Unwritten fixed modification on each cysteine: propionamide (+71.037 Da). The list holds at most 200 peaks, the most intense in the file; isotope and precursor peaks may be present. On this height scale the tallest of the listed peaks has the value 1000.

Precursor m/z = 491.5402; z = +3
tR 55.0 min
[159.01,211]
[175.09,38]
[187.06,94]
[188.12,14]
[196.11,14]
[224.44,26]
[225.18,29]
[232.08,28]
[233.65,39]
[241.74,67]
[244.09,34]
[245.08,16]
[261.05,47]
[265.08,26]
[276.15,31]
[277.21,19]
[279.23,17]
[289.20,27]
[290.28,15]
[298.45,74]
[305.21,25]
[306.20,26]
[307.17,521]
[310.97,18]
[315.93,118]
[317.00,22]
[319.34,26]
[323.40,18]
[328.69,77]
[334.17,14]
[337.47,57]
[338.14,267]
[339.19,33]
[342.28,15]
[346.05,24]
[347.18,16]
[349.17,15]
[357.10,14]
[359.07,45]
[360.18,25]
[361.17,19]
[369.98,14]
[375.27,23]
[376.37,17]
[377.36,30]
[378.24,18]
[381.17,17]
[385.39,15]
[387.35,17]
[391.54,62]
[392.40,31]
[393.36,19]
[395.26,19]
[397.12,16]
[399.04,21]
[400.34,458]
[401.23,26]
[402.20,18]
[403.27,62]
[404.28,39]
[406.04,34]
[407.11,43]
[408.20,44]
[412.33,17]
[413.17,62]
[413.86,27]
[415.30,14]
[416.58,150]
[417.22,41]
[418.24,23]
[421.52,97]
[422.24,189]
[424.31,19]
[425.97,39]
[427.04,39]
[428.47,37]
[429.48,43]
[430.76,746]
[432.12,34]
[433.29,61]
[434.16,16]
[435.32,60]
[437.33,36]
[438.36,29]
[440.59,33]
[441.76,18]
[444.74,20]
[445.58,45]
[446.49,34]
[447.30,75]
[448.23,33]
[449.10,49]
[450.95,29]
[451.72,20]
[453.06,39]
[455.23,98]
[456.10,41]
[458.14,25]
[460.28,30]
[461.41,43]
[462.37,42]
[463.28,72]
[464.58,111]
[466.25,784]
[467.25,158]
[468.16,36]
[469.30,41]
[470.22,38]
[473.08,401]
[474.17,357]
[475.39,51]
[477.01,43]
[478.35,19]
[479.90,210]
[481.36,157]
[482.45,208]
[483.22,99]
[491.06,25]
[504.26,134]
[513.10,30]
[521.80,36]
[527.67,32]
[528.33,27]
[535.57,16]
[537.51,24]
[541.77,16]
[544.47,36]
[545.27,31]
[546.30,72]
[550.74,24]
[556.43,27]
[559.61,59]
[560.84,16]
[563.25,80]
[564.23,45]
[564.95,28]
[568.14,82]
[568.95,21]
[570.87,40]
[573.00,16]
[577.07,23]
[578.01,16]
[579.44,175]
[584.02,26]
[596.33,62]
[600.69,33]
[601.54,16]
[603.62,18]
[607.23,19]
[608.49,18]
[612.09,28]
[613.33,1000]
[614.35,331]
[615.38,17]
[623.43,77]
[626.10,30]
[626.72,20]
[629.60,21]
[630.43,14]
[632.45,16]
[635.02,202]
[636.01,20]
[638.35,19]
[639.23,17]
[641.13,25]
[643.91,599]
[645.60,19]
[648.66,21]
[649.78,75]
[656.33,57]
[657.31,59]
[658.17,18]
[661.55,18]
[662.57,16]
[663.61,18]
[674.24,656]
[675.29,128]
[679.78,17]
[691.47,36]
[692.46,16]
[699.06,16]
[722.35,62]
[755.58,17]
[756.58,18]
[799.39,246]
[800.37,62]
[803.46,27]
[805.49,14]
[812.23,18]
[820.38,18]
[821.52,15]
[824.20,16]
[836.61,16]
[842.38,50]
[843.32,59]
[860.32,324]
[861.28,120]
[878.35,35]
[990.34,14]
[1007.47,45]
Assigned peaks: 175.09 -> y1+ | 187.06 -> b2+ | 307.17 -> y4++ | 338.14 -> y2+ | 400.34 -> y5++ | 430.76 -> b7++ | 464.58 -> y6++ | 466.25 -> y3+ | 467.25 -> y3+ 13C | 504.26 -> b8++ | 568.14 -> b9++ | 579.44 -> y8++ | 613.33 -> y4+ | 614.35 -> y4+ 13C | 635.02 -> y9-H2O++ | 643.91 -> y9++ | 674.24 -> b6+ | 675.29 -> b6+ 13C | 799.39 -> y5+ | 800.37 -> y5+ 13C | 860.32 -> b7+ | 861.28 -> b7+ 13C | 1007.47 -> b8+
Candidates:
1. DAEDDQWFQYR	0.99
PTMs: none | Precursor error: -1.1 ppm | Explained intensity: 50% | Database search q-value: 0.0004

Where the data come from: Sample conditions: run type: fraction series; organism: Methanosaeta and Candidatus Velamenicoccus archaeovorus (enrichment culture); material: cells; medium: methanogenic medium with limonene as carbon source; fraction: gel slice 01. Digestion: trypsin. The instrument in this experiment was LTQ Orbitrap Velos; ions were fragmented by CID. Fragments were measured at unit resolution, so match them within 0.5 m/z.